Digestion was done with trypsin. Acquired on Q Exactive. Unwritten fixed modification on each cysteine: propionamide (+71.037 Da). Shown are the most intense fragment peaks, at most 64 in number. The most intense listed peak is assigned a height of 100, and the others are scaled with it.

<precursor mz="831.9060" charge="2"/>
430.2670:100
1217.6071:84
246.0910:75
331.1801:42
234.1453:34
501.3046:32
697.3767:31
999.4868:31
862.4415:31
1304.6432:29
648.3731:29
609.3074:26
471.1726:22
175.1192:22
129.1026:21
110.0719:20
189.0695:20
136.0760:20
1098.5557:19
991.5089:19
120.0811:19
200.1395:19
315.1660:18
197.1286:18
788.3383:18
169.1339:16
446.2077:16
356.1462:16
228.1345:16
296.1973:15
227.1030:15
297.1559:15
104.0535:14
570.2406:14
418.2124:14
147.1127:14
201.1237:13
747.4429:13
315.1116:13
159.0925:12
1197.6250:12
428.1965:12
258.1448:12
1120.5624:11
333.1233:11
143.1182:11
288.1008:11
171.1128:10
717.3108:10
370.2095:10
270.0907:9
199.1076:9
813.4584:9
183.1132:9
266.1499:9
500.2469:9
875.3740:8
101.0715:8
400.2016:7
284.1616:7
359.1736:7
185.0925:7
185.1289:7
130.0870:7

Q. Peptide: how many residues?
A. 16 residues long.

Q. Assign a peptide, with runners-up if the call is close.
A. MGGLSPEEDVFAPVSK (99%)

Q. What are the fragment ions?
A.
Imm-M 104.05
Imm-F 120.08
y1-H2O 129.10
y1-NH3 130.09
internal GL-CO 143.12
y1 147.11
internal PV-CO 169.13
internal GL 171.11
internal LS-H2O 183.11
internal SP 185.09
b2 189.07
internal PV 197.13
internal PE-CO 199.11
internal LS 201.12
internal PE 227.10
internal GGL 228.13
y2 234.15
b3 246.09
internal GLS 258.14
internal PVS-H2O 266.15
internal PVS 284.16
internal GGLS 315.17
a4 331.18
internal PEE 356.15
b4 359.17
a5 418.21
b5-H2O 428.20
y4 430.27
b5 446.21
internal PEED 471.17
y5 501.30
internal PEEDV 570.24
y11²⁺ 609.31
y6 648.37
internal PEEDVF 717.31
y7 747.44
y9 991.51
y10 1120.56
y11 1217.61
y12 1304.64

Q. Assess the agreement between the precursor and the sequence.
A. Calc. m/z 831.9058, error +0.2 ppm.

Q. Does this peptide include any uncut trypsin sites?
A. None present.

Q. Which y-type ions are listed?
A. y1, y2, y4, y5, y6, y7, y9, y10, y11 and y12.

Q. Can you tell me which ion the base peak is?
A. The peak at m/z 430.2670 is y4: the last 4 residues (PVSK), charge 1+.